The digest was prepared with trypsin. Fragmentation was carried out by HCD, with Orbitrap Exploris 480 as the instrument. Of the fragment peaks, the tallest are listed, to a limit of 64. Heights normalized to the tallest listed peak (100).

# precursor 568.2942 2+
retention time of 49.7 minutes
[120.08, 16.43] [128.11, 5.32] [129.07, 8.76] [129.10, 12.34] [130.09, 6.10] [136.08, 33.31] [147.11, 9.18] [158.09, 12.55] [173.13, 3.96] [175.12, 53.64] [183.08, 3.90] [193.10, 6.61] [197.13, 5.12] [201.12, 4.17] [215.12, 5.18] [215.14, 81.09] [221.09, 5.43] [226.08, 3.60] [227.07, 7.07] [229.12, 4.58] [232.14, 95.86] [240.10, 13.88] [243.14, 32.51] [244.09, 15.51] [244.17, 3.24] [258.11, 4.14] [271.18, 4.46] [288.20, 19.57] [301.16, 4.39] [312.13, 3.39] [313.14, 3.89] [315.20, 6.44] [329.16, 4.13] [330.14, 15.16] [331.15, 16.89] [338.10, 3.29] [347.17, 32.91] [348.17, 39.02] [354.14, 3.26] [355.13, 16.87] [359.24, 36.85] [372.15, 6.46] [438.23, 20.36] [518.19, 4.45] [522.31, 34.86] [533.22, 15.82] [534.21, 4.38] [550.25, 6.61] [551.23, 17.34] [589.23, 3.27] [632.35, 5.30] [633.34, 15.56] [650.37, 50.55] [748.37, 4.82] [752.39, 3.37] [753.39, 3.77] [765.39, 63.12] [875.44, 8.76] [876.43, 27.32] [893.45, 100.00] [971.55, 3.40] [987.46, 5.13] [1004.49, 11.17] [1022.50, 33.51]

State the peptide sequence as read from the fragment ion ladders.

The 2+ precursor ion, m/z 568.2942, has neutral mass 1134.574 Da.

y series, read from the C-terminus, beginning at water plus a proton (19.018):
y1 175.12: +156.10 = R
y2 288.20: +113.08 = L/I
y3 359.24: +71.04 = A
y4 522.31: +163.07 = Y
y5 650.37: +128.06 = Q
y6 765.39: +115.02 = D
y7 893.45: +128.06 = Q
y8 1022.50: +129.05 = E
Final y -> MH+: 113.08 = L/I

Match = LEQDQYALR, mass (calc.) = 1134.567 Da. Note that the steps do not separate L from I.

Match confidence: 99%
Ions assigned: 136.08 [imm. Y], 158.09 [y1-NH3+], 175.12 [y1+], 215.14 [a2+], 240.10 [EQ-H2O internal], 243.14 [b2+], 244.09 [QD internal], 258.11 [EQ internal], 271.18 [y2-NH3+], 288.20 [y2+], 359.24 [y3+], 372.15 [QDQ internal], 438.23 [y7-H2O++], 522.31 [y4+], 633.34 [y5-NH3+], 650.37 [y5+], 748.37 [y6-NH3+], 765.39 [y6+], 875.44 [y7-H2O+], 876.43 [y7-NH3+], 893.45 [y7+], 1004.49 [y8-H2O+], 1022.50 [y8+]